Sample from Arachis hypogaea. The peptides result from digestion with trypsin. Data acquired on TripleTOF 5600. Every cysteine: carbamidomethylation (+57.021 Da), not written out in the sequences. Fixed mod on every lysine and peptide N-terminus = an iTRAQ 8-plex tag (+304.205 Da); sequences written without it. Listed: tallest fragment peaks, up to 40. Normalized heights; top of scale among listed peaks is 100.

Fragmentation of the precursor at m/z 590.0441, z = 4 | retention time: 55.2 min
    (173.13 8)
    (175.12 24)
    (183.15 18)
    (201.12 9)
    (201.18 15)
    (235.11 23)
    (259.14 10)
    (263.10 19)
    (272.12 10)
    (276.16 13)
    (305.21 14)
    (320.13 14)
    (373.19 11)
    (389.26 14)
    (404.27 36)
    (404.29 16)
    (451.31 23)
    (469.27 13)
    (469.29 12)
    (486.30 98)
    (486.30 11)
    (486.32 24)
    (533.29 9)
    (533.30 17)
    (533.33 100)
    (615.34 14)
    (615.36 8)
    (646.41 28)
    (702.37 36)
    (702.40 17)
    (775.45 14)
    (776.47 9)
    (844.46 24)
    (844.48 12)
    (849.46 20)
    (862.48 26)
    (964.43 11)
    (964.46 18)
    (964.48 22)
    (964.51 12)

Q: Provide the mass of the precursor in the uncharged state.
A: Using (m/z − 1.00728) × 4, the mass is 2356.147 Da.

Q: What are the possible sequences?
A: VEIESLFDGVDFSEPLTR - 99%

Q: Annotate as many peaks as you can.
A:
175.12: y1
276.16: y2
389.26: y3
486.30: y4
615.34: y5
702.37: y6
849.46: y7
964.46: y8
404.29: b1
533.33: b2
646.41: b3
775.45: b4
862.48: b5
259.14: y2-NH3
469.27: y4-NH3
844.48: b5-H2O
173.13: int(SL-CO)
201.12: int(SL)
235.11: int(FS)
263.10: int(FD)
272.12: int(DGV)
320.13: int(FDG)
305.21: intact tag

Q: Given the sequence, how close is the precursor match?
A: The m/z calculates to 590.0599, so the error is -26.8 ppm.

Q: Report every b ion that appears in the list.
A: b1, b2, b3, b4 and b5.